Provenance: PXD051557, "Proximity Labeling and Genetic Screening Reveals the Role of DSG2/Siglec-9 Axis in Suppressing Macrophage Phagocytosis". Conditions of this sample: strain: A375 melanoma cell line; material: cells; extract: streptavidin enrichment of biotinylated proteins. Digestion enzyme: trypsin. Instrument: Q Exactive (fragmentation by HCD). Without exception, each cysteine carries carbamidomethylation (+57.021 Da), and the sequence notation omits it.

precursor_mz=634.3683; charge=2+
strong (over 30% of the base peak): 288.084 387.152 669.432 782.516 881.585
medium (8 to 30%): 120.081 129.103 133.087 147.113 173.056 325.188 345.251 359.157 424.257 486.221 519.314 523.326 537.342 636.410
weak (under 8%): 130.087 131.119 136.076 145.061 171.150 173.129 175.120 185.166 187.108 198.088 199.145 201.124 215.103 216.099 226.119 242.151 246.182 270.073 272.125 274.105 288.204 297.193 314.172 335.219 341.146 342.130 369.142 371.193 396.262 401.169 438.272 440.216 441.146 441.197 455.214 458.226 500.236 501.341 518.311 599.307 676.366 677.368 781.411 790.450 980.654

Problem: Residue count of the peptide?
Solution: 13 amino acid residues.

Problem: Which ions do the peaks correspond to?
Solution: y1+ 147.113, y2+ 246.182, y3+ 345.251, y5+ 501.341, y7+ 669.432, y7++ 335.219, y8+ 782.516, y9+ 881.585, y10+ 980.654, b2+ 173.056, b3+ 288.084, b4+ 387.152, b5+ 486.221, b6+ 599.307, y1-H2O+ 129.103, y1-NH3+ 130.087, b3-H2O+ 270.073, b4-H2O+ 369.142, a2+ 145.061, a4+ 359.157, a5+ 458.226, int VV-CO 171.150, int DV-CO 187.108, int VV 199.145, int DV 215.103, int PAG 226.119, int GDV 272.125, int DVV 314.172, int PAGV 325.188, int GDVV 371.193, int PAGVV 424.257, int PAGVVV 523.326

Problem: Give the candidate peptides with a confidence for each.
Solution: DGDVVLPAGVVVK
ID confidence: 99%
Alternative assignments: none

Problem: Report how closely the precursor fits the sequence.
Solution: The m/z calculates to 634.3665, so the error is +2.9 ppm.